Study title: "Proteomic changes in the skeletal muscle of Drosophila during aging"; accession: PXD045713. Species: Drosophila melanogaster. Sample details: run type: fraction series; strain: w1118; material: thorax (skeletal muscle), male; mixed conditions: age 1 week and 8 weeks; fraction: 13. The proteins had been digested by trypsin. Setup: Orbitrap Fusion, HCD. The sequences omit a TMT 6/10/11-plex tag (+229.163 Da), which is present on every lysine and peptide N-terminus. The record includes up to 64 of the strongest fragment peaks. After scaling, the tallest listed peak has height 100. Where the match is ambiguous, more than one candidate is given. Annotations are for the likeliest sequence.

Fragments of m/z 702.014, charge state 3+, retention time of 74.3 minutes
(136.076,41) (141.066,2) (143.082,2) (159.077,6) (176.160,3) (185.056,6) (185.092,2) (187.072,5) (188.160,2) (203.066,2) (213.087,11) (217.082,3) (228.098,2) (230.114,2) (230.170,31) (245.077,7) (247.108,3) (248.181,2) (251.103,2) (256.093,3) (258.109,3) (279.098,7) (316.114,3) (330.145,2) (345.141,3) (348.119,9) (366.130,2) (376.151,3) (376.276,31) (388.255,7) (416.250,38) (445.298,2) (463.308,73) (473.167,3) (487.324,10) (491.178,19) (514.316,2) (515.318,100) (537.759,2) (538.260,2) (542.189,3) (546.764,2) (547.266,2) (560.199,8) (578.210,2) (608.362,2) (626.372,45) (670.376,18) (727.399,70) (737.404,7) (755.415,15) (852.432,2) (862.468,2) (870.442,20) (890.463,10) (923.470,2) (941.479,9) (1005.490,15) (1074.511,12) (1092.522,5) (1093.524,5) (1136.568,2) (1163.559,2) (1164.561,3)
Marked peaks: 376.276 -> y1 +K; 463.308 -> y2 +S; 626.372 -> y3 +Y; 755.415 -> y4 +E; 870.442 -> y5 +D; 941.479 -> y6 +A; 416.250 -> b1 +W; 515.318 -> b2 +V; 727.399 -> b4 +PD; 890.463 -> b5 +Y; 1005.490 -> b6 +D; 1092.522 -> b7 +S; 1163.559 -> b8 +A; 445.298 -> y2-H2O; 608.362 -> y3-H2O; 737.404 -> y4-H2O; 852.432 -> y5-H2O; 923.470 -> y6-H2O; 1074.511 -> b7-H2O; 388.255 -> a1; 487.324 -> a2; 862.468 -> a5; 141.066 -> internal-SA-H2O; 143.082 -> internal-AA; 159.077 -> internal-SA; 185.056 -> internal-DS-H2O; 185.092 -> internal-PD-CO; 187.072 -> internal-AD; 203.066 -> internal-DS; 213.087 -> internal-PD; 217.082 -> internal-DE-CO; 230.114 -> internal-SAA; 245.077 -> internal-DE; 251.103 -> internal-YS; 258.109 -> internal-AAD; 279.098 -> internal-DY; 316.114 -> internal-ADE; 345.141 -> internal-DSAA; 348.119 -> internal-YDS-H2O; 366.130 -> internal-YDS; 376.151 -> internal-PDY; 491.178 -> internal-PDYD; 578.210 -> internal-PDYDS; 136.076 -> imm(Y); 230.170 -> intact tag; 1093.524 -> b7 isotope; 1164.561 -> b8 isotope
Match: WVPDYDSAADEYSK
Confidence: near certain, 99%
Molecular formula: C90[13C]8H140N18[15N]2O31
Theoretical neutral mass: 2103.0202 Da
Explained intensity: 92%
Bond coverage: 12 of 13
Source protein: Gamma-soluble NSF attachment protein (gammaSnap1, Q9U6R9)
Species: Drosophila melanogaster
Neutral mass: 2103.020 Da
Order taken from the database: P3-D4